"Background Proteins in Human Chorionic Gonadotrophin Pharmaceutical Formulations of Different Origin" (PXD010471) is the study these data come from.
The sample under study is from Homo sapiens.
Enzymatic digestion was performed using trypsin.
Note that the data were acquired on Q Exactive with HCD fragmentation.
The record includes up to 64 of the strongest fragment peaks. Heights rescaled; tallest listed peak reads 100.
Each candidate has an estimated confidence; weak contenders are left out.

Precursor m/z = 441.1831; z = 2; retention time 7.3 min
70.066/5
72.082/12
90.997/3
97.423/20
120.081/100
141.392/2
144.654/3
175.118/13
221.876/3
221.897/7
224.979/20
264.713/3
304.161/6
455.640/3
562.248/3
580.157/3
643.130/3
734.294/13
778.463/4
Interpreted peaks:
120.081	Imm-F
175.118	y1
304.161	y2
562.248	y4
734.294	y6
Plausible peptides:
1. FGDEEER (confidence 98%)
Chemical formula: C36H52N10O16
Mass error: -5.2 ppm
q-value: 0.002
From protein: Frizzled-4 (FZD4, Q9ULV1)
Location: 37-43
Species: Homo sapiens
Precursor neutral mass: 880.352 Da
Order taken from the database: G2-D3